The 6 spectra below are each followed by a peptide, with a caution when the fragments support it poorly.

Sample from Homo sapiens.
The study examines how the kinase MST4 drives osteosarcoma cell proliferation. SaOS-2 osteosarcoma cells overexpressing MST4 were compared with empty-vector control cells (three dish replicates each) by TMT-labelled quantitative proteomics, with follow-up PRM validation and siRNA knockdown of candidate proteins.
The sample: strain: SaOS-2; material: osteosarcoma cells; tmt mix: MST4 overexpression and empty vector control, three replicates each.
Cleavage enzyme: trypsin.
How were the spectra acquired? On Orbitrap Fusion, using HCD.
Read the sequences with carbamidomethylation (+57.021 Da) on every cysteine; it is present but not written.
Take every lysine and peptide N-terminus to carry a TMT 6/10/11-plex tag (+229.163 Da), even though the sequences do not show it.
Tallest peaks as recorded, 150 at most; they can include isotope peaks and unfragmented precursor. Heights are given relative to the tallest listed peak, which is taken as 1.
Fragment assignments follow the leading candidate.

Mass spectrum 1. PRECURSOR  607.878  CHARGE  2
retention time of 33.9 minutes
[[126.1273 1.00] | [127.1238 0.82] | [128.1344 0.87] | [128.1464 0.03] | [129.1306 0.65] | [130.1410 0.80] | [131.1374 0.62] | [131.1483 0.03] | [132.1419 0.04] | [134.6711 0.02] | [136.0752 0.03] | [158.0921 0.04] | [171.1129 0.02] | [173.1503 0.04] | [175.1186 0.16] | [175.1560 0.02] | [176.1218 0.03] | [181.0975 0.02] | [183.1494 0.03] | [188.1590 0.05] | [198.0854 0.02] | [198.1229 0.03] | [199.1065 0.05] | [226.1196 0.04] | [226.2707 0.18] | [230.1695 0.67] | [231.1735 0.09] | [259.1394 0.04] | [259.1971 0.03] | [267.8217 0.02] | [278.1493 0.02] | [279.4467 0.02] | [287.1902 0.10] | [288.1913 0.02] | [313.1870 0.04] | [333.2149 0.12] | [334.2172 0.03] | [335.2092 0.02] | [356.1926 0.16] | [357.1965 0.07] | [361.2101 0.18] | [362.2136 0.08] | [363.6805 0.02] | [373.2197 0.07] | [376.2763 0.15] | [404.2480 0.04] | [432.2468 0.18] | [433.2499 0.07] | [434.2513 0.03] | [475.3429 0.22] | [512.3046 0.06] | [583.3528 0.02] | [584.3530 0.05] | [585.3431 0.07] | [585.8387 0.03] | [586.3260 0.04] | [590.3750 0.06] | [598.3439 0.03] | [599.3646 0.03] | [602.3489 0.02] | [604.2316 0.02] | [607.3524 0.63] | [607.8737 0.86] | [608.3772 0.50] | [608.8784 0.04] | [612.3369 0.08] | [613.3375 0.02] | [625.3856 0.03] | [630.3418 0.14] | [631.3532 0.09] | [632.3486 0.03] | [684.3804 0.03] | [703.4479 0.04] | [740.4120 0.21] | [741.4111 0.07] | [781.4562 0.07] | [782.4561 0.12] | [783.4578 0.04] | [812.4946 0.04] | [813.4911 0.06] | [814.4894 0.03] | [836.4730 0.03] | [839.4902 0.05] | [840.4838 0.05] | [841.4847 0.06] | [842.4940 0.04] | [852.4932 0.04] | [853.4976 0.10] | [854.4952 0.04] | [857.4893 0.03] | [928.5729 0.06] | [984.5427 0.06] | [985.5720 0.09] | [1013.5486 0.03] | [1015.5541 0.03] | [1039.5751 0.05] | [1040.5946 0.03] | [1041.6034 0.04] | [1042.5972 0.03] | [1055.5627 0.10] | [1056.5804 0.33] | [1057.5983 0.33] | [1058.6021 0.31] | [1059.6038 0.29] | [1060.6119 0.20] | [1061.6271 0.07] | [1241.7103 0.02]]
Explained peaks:
  126.1273 tag reporter
  127.1238 tag reporter
  128.1344 tag reporter
  129.1306 tag reporter
  130.1410 tag reporter
  131.1374 tag reporter
  131.1483 tag reporter
  132.1419 tag reporter+i
  230.1695 cleaved tag
  231.1735 cleaved tag+i
  259.1971 a1
  287.1902 b1
  288.1913 b1+i
  376.2763 y1
  475.3429 y2
  512.3046 b3
  590.3750 y3
  599.3646 p-17(2+)
  625.3856 b4
  703.4479 y4
  740.4120 b5
  741.4111 b5+i
  813.4911 y5-18
  814.4894 y5-18+i
  839.4902 b6
  928.5729 y6
Likeliest peptide: GPQIDVK (45%); or GPQLDVK (45%)
Mass alone cannot separate the I and L versions.

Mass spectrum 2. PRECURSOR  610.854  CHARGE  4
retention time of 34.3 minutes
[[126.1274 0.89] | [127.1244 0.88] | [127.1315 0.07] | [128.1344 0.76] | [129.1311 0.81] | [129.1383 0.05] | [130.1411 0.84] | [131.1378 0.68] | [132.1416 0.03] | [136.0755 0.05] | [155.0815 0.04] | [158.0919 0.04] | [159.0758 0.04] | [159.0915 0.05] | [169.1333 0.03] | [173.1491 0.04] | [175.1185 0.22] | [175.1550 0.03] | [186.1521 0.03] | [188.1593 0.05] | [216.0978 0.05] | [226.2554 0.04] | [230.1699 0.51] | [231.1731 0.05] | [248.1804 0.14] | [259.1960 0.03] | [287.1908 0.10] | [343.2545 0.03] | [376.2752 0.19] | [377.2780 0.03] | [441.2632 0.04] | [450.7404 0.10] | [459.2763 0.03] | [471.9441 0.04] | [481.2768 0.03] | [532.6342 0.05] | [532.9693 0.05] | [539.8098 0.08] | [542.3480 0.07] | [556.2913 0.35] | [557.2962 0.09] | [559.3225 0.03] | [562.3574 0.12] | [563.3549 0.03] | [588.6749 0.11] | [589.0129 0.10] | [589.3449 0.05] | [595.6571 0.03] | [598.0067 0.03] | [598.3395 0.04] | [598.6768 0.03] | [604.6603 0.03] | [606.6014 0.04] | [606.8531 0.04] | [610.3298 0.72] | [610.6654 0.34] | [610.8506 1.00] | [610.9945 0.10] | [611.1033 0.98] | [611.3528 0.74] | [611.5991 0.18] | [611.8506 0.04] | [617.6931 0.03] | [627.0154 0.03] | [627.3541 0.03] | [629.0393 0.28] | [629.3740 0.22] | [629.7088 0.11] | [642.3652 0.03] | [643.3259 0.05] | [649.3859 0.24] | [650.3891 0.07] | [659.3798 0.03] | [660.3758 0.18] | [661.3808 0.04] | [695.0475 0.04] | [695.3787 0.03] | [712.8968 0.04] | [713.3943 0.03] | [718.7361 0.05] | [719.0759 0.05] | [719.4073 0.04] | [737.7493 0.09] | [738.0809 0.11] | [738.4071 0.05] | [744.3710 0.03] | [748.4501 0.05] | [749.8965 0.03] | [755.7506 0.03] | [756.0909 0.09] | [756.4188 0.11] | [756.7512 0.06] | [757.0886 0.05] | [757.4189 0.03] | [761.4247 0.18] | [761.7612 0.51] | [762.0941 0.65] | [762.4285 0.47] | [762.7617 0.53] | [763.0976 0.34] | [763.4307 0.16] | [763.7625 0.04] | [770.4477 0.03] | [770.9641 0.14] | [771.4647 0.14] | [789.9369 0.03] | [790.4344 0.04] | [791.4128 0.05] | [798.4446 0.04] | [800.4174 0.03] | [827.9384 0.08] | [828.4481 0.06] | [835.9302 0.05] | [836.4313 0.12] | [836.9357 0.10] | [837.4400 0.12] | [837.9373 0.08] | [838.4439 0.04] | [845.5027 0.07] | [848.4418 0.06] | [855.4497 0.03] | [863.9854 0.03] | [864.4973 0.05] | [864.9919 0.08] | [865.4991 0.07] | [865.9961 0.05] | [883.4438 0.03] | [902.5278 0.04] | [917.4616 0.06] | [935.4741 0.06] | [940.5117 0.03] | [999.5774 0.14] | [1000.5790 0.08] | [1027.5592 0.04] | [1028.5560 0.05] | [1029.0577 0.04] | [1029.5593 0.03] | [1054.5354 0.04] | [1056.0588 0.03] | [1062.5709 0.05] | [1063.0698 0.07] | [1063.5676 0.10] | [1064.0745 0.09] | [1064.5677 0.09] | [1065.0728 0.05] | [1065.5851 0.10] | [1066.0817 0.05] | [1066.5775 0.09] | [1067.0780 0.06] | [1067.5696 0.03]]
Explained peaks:
  126.1274 tag reporter
  127.1244 tag reporter
  127.1315 tag reporter
  128.1344 tag reporter
  129.1311 tag reporter
  129.1383 tag reporter
  130.1411 tag reporter
  131.1378 tag reporter
  132.1416 tag reporter+i
  159.0915 immonium W
  230.1699 cleaved tag
  231.1731 cleaved tag+i
  259.1960 a1
  287.1908 b1
  376.2752 y1
  377.2780 y1+i
  441.2632 b3
  450.7404 b7(2+)
  481.2768 b10(3+)
  532.6342 b12(3+)
  532.9693 b12(3+)+i
  542.3480 int PSK
  556.2913 b4
  557.2962 b4+i
  562.3574 y2
  598.0067 b14(3+)
  598.3395 b14(3+)+i
  598.6768 b14(3+)+2i
  606.6014 p-17(4+)
  606.8531 p-17(4+)+i
  610.8506 p(4+)
  611.1033 p(4+)+i
  611.3528 p(4+)+2i
  611.5991 p(4+)+3i
  627.0154 b15(3+)
  627.3541 b15(3+)+i
  629.0393 y13(3+)
  629.3740 y13(3+)+i
  629.7088 y13(3+)+2i
  643.3259 b5
  649.3859 y3
  650.3891 y3+i
  712.8968 b10-17(2+)
  713.3943 b10-17(2+)+i
  718.7361 y16(3+)
  719.0759 y16(3+)+i
  719.4073 y16(3+)+2i
  744.3710 b6
  748.4501 y4
  761.4247 b11-17(2+)
  770.9641 y10(2+)
  771.4647 y10(2+)+i
  789.9369 b12-17(2+)
  790.4344 b12-17(2+)+i
  798.4446 b12(2+)
  845.5027 y5
  883.4438 b7-17
  902.5278 y6
  999.5774 y7
  1000.5790 y7+i
Likeliest peptide: GPGDSTRPSKPGPVSWK (99%)
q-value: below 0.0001
Protein match: Protein SCO1 homolog, mitochondrial (SCO1, O75880)

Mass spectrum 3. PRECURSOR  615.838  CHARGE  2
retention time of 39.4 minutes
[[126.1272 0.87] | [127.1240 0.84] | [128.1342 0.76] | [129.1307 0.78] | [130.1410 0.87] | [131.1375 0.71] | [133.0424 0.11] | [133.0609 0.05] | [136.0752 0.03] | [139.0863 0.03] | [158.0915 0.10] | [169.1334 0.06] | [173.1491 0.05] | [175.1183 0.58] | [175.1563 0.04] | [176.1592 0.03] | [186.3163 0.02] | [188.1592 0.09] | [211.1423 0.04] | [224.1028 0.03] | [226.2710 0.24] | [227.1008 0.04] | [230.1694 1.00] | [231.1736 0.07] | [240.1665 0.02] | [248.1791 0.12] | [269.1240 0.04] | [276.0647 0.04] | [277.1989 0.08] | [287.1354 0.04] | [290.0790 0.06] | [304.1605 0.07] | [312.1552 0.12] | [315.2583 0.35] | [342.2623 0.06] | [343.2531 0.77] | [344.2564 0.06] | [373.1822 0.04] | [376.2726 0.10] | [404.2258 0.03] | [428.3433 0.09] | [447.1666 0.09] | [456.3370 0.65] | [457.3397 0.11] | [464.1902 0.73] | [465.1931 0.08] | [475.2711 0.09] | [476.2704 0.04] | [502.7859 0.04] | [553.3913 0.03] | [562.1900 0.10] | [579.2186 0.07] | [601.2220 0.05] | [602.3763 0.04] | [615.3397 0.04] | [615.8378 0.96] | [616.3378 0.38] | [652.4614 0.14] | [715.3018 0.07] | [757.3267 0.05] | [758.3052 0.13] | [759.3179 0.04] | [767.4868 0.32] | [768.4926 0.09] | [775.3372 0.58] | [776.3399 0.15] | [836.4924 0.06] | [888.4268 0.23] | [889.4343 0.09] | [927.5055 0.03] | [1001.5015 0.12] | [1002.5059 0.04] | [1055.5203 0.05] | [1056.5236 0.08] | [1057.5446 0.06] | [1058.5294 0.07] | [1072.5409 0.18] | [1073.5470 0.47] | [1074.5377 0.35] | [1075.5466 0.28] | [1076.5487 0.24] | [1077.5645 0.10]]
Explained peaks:
  126.1272 tag reporter
  127.1240 tag reporter
  128.1342 tag reporter
  129.1307 tag reporter
  130.1410 tag reporter
  131.1375 tag reporter
  133.0424 immonium C(cam)
  158.0915 y1-17
  175.1183 y1
  211.1423 int LP
  230.1694 cleaved tag
  231.1736 cleaved tag+i
  276.0647 int DC
  287.1354 y2-17
  290.0790 int CE
  304.1605 y2
  312.1552 int PVD
  315.2583 a1
  343.2531 b1
  344.2564 b1+i
  428.3433 a2
  447.1666 y3-17
  456.3370 b2
  457.3397 b2+i
  464.1902 y3
  465.1931 y3+i
  553.3913 b3
  562.1900 y4-17
  579.2186 y4
  615.8378 p(2+)
  616.3378 p(2+)+i
  652.4614 b4
  757.3267 y6-18
  758.3052 y6-17
  767.4868 b5
  768.4926 b5+i
  775.3372 y6
  776.3399 y6+i
  888.4268 y7
  889.4343 y7+i
  927.5055 b6
Likeliest peptide: LLPVDCER (99%)
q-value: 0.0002
Protein match: LEM domain-containing protein 2 (LEMD2, Q8NC56)

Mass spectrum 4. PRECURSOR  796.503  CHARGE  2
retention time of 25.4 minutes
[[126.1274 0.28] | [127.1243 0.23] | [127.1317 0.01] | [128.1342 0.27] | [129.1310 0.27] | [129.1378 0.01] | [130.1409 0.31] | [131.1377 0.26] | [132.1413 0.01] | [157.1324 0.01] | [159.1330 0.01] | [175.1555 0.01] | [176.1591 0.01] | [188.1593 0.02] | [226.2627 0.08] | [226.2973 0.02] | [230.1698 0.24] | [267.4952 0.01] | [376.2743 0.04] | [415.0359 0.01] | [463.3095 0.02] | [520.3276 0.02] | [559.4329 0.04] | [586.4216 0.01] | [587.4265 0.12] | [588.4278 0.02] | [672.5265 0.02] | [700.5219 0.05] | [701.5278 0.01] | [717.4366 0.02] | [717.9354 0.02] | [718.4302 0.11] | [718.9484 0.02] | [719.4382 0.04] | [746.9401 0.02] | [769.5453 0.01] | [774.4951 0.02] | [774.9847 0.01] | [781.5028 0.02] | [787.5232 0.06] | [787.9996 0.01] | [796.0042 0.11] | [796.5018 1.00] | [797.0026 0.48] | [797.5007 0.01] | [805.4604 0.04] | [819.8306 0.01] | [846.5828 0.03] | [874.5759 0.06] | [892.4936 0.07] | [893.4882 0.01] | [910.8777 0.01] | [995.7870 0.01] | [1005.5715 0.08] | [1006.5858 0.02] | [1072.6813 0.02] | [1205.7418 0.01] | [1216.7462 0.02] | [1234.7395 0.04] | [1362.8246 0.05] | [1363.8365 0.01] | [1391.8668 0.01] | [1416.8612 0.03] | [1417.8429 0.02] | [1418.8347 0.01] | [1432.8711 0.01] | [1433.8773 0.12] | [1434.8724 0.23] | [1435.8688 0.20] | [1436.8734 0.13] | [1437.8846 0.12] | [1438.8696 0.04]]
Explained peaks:
  126.1274 tag reporter
  127.1243 tag reporter
  127.1317 tag reporter
  128.1342 tag reporter
  129.1310 tag reporter
  129.1378 tag reporter
  130.1409 tag reporter
  131.1377 tag reporter
  132.1413 tag reporter+i
  230.1698 cleaved tag
  376.2743 y1
  463.3095 y2
  520.3276 y3
  559.4329 a1
  587.4265 b1
  588.4278 b1+i
  672.5265 a2
  700.5219 b2
  701.5278 b2+i
  718.4302 y5
  719.4382 y5+i
  769.5453 b3-18
  787.9996 p-17(2+)
  796.5018 p(2+)
  797.0026 p(2+)+i
  797.5007 p(2+)+2i
  805.4604 y6
  846.5828 a4
  874.5759 b4
  892.4936 y7
  1005.5715 y8
  1072.6813 b6
  1216.7462 b8
Likeliest peptide: KISSPTGSK (99%)
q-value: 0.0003
Protein match: Prohibitin-2 (PHB2, Q99623)

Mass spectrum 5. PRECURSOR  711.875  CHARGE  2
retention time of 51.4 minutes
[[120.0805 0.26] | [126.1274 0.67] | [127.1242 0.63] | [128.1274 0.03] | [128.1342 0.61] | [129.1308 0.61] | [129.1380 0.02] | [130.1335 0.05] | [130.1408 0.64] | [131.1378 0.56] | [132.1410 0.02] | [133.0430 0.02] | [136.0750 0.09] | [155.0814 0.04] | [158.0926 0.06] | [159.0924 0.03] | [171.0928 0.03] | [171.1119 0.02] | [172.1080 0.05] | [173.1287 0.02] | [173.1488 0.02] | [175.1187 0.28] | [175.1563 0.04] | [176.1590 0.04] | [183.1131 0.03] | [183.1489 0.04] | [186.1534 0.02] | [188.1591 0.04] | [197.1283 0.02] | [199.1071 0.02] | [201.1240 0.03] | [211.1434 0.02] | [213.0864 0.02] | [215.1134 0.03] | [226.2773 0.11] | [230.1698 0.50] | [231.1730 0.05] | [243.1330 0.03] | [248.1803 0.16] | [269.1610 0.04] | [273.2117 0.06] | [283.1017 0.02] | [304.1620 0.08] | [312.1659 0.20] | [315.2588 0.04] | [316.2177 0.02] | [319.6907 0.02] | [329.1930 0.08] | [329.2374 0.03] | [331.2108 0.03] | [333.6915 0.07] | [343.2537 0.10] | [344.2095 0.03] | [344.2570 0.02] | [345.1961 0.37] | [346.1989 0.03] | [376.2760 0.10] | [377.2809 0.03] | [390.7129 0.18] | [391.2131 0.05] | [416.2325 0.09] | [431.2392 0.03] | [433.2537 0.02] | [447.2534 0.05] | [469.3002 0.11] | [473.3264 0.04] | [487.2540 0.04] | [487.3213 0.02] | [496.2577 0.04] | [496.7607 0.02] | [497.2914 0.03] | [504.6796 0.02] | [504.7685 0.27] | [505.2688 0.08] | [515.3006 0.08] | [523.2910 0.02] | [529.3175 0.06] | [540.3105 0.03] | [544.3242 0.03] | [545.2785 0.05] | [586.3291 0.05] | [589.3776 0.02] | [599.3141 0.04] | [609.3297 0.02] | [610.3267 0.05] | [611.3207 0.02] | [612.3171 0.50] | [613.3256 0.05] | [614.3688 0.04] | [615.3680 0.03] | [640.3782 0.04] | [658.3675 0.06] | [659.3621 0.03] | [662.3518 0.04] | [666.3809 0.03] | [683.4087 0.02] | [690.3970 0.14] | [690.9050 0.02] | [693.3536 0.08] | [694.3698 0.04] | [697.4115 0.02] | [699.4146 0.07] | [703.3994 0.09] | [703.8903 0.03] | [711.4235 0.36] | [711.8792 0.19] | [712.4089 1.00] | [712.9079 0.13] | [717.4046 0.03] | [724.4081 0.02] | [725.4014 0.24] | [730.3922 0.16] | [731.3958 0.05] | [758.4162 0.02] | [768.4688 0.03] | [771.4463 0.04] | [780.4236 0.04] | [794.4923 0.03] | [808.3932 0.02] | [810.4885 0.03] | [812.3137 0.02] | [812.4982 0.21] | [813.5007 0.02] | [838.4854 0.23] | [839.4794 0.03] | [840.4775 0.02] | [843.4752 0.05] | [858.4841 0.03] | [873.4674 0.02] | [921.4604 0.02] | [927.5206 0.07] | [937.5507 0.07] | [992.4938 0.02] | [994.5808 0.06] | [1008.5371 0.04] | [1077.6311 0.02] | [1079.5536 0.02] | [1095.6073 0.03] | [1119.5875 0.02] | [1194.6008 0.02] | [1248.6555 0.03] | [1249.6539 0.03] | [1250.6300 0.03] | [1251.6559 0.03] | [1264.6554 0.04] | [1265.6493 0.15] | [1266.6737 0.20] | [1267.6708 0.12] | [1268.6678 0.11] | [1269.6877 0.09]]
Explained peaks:
  120.0805 immonium F
  126.1274 tag reporter
  127.1242 tag reporter
  128.1274 tag reporter
  128.1342 tag reporter
  129.1308 tag reporter
  129.1380 tag reporter
  130.1335 tag reporter
  130.1408 tag reporter
  131.1378 tag reporter
  132.1410 tag reporter+i
  158.0926 y1-17
  175.1187 y1
  230.1698 cleaved tag
  231.1730 cleaved tag+i
  304.1620 y2
  316.2177 a1
  344.2095 b1
  431.2392 b2
  544.3242 b3
  693.3536 y5
  730.3922 b5
  731.3958 b5+i
  808.3932 y6
  843.4752 b6
  992.4938 y8
  1079.5536 y9
  1119.5875 b8
  1248.6555 b9
  1249.6539 b9+i
Likeliest peptide: NSLADIFEER (90%)
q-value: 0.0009
Protein match: Microtubule-actin cross-linking factor 1, isoforms 6/7 (MACF1, O94854)

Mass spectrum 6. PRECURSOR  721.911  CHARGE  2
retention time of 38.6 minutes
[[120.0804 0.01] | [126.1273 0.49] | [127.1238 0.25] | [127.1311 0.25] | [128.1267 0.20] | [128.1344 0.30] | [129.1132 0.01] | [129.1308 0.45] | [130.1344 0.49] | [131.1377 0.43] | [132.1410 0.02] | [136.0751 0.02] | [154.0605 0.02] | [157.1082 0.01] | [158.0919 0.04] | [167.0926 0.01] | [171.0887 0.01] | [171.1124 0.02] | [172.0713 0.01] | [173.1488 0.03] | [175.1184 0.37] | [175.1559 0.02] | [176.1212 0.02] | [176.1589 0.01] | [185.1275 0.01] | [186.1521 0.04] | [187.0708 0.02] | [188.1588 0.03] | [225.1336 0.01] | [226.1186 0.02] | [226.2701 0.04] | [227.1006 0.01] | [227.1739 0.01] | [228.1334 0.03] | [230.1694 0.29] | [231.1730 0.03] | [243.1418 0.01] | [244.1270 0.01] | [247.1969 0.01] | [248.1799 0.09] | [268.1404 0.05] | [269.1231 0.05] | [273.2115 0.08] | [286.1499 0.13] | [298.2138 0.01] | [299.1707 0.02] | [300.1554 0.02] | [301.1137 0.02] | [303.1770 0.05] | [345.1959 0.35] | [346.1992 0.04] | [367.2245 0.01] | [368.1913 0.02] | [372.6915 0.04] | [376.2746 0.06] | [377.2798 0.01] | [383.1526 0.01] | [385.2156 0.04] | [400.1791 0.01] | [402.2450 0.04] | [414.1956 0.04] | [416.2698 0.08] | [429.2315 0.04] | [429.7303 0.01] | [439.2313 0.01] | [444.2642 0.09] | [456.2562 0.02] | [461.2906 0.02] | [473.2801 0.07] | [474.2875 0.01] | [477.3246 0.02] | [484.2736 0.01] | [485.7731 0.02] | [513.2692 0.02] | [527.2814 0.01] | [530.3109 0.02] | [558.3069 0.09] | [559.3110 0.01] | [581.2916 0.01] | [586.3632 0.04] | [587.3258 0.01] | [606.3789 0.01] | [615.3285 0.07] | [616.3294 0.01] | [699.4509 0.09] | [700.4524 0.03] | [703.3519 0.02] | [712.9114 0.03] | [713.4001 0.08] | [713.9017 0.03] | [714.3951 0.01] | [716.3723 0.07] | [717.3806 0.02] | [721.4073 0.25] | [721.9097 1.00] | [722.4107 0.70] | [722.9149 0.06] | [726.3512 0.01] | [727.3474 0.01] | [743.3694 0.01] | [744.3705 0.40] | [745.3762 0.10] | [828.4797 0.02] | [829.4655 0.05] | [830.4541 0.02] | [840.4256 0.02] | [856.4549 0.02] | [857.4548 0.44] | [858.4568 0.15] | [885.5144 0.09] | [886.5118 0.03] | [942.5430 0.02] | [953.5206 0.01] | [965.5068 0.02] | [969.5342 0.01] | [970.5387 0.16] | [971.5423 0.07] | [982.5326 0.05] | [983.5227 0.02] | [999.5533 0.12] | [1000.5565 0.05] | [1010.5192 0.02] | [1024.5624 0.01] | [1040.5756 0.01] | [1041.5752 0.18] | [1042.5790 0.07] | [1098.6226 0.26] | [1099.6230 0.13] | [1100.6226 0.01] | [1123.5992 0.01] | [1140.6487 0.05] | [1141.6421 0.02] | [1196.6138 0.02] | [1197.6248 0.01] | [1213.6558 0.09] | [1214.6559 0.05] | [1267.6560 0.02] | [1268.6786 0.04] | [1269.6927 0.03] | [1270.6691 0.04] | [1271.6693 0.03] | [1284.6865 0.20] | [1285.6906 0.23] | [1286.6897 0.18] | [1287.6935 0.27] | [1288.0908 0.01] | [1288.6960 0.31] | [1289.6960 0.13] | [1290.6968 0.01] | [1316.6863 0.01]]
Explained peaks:
  126.1273 tag reporter
  127.1238 tag reporter
  127.1311 tag reporter
  128.1267 tag reporter
  128.1344 tag reporter
  129.1132 immonium R
  129.1308 tag reporter
  130.1344 tag reporter
  131.1377 tag reporter
  132.1410 tag reporter+i
  157.1082 y1-18
  158.0919 y1-17
  171.1124 int AV
  172.0713 int NG
  175.1184 y1
  176.1212 y1+i
  185.1275 int IA
  187.0708 int GE
  227.1739 int LI
  228.1334 int VQ
  230.1694 cleaved tag
  231.1730 cleaved tag+i
  286.1499 y2-17
  298.2138 int LIA
  299.1707 int AVQ
  300.1554 int GEL
  301.1137 int NGE
  303.1770 y2
  345.1959 b1
  346.1992 b1+i
  385.2156 y3-17
  400.1791 int VNGE
  402.2450 y3
  414.1956 int NGEL
  416.2698 a2
  444.2642 b2
  456.2562 y4-17
  473.2801 y4
  474.2875 y4+i
  530.3109 a3
  558.3069 b3
  559.3110 b3+i
  586.3632 y5
  615.3285 b4
  616.3294 b4+i
  699.4509 y6
  700.4524 y6+i
  712.9114 p-18(2+)
  713.4001 p-17(2+)
  713.9017 p-17(2+)+i
  716.3723 a5
  717.3806 a5+i
  721.9097 p(2+)
  722.4107 p(2+)+i
  722.9149 p(2+)+2i
  727.3474 b5-17
  744.3705 b5
  745.3762 b5+i
  840.4256 b6-17
  857.4548 b6
  858.4568 b6+i
  885.5144 y8
  886.5118 y8+i
  942.5430 a7
  953.5206 b7-17
  970.5387 b7
  971.5423 b7+i
  982.5326 y9-17
  999.5533 y9
  1000.5565 y9+i
  1041.5752 b8
  1042.5790 b8+i
  1098.6226 y10
  1099.6230 y10+i
  1100.6226 y10+2i
  1140.6487 b9
  1141.6421 b9+i
Likeliest peptide: DVNGELIAVQR (99%)
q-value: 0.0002
Protein match: DNA repair protein RAD50 (RAD50, Q92878)